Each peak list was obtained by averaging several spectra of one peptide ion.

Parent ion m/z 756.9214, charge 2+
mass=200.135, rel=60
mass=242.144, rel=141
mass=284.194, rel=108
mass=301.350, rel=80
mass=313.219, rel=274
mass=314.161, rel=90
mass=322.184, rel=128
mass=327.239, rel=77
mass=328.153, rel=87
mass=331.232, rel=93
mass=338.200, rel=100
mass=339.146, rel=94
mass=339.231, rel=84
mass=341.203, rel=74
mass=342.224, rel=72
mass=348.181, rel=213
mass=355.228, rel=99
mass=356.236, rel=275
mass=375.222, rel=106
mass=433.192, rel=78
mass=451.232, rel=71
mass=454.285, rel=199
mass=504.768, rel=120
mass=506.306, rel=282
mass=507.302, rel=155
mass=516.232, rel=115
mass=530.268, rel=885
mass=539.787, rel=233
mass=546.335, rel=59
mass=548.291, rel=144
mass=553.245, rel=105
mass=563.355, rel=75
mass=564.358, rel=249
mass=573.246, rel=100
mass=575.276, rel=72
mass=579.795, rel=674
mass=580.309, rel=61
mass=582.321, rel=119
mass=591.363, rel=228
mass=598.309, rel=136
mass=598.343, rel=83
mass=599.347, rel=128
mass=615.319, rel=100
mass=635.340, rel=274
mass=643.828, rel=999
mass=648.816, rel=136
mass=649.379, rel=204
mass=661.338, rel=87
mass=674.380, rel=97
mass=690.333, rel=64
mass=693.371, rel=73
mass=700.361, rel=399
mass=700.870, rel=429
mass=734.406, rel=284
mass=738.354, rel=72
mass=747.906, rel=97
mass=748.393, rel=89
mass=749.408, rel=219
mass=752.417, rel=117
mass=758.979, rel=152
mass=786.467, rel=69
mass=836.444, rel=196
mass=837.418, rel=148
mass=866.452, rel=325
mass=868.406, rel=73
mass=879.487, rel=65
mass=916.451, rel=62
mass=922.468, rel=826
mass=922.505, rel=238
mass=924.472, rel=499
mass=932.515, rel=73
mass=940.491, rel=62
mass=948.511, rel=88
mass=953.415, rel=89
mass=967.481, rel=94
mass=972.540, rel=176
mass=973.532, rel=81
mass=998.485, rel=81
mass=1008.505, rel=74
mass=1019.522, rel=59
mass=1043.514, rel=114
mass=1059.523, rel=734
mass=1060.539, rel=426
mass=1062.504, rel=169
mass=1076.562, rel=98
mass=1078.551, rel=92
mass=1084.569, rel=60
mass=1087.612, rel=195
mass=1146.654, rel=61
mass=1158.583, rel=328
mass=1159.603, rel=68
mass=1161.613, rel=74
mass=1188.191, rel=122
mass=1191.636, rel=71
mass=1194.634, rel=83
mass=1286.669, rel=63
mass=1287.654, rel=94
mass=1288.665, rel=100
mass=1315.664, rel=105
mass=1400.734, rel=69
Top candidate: LLGAVHGMVEALFR
Match probability: 0.99
Formula: C69H113N19O17S | Intensity explained: 52% | Residues whose order the peaks leave open: G7-M8, F13-R14
Annotated peaks:
242.144,int LGA
284.194,b3
314.161,int EAL
322.184,y2
327.239,a4
355.228,b4
454.285,b5
506.306,y4
507.302,y4 M+1
530.268,y9^2
539.787,b11^2
563.355,a6
579.795,y10^2
591.363,b6
615.319,y11^2
635.340,y5
643.828,y12^2
700.361,y13^2
700.870,y13^2 M+1
734.406,y6
747.906,p-18^2
748.393,p-17^2
922.468,y8
1059.523,y9
1060.539,b11-18
1078.551,b11
1158.583,y10
1159.603,y10 M+1
1191.636,b12
1286.669,y12
1287.654,y12 M+1
1288.665,y12 M+2

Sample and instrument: The sample material stems from Zea mays. Ions fragmented via CID.